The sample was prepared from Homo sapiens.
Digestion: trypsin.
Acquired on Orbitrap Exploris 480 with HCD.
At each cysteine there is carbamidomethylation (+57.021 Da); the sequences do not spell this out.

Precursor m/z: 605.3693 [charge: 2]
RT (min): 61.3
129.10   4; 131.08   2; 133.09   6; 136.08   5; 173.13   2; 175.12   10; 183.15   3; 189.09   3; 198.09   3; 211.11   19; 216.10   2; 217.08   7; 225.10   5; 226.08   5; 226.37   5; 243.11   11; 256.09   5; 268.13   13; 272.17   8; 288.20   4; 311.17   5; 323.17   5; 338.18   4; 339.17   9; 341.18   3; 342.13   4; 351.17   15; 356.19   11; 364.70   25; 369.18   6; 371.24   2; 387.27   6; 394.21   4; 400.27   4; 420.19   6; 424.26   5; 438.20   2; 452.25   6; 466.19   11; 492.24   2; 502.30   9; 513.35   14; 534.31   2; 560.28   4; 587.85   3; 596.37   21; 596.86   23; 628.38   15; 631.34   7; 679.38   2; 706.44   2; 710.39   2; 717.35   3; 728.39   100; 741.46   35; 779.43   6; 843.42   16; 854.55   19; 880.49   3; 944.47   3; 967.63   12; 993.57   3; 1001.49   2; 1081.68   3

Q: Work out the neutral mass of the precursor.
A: That works out to 1208.724 Da: (m/z − 1.00728) × 2.

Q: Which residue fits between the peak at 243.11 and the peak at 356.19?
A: gap=113.08; residue=leucine or isoleucine (L/I); residue mass=113.08

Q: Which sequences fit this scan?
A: QNLILDLKPR
Match probability: 99%

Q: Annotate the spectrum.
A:
- y1, 175.12
- y2, 272.17
- y3, 400.27
- y4, 513.35
- y5, 628.38
- y6, 741.46
- y6++, 371.24
- y7, 854.55
- y8, 967.63
- y9, 1081.68
- b2, 243.11
- b3, 356.19
- b2-H2O, 225.10
- b2-NH3, 226.08
- b3-H2O, 338.18
- b3-NH3, 339.17
- b4-NH3, 452.25
- b6-H2O, 679.38
- p-H2O++, 596.37
- p-NH3++, 596.86